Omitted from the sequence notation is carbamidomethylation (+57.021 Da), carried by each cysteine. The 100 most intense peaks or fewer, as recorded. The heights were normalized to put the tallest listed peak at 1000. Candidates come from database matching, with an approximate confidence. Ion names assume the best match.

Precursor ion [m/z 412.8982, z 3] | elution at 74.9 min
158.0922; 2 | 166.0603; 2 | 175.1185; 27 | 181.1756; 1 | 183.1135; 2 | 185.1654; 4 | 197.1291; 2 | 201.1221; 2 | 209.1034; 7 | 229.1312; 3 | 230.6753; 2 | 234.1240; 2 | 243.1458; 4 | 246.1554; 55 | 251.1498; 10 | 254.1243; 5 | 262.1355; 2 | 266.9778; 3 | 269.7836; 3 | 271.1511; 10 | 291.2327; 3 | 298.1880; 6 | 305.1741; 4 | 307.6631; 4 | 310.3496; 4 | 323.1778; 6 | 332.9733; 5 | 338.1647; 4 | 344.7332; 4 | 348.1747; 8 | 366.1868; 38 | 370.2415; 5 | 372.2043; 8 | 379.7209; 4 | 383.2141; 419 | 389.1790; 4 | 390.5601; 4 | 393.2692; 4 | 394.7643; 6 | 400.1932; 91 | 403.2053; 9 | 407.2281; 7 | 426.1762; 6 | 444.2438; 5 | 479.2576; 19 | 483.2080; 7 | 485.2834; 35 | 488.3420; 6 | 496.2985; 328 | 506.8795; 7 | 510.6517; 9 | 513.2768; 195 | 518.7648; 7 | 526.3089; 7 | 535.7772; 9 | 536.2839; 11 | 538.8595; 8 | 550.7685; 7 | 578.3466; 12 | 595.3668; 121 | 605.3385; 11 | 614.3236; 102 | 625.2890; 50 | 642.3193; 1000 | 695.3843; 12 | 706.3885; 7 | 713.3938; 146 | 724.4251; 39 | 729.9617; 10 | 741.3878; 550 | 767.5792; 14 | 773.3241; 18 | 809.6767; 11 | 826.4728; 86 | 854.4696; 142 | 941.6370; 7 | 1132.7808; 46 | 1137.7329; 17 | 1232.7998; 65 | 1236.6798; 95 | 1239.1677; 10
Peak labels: 158.0922 y1-NH3, 175.1185 y1, 209.1034 internal HA, 229.1312 y2-NH3, 246.1554 y2, 251.1498 internal IH, 254.1243 b2-NH3, 271.1511 b2, 298.1880 y5²⁺, 366.1868 y3-NH3, 383.2141 y3, 400.1932 b3, 479.2576 internal EVIH, 485.2834 a4, 496.2985 y4, 513.2768 b4, 595.3668 y5, 614.3236 a5, 625.2890 b5-NH3, 642.3193 b5, 713.3938 a6, 741.3878 b6, 826.4728 a7, 854.4696 b7, 1236.6798 parent
Rank 1: NRELEVIHAR
Est. probability: 0.99
Mods: none; Formula: C52H89N19O16; Matched intensity: 88%; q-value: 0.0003; Precursor neutral mass: 1235.673 Da

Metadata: Sample from Physcomitrium patens. The enzyme used for digestion was trypsin. The mass spectrometer used for acquisition was LTQ Orbitrap Velos.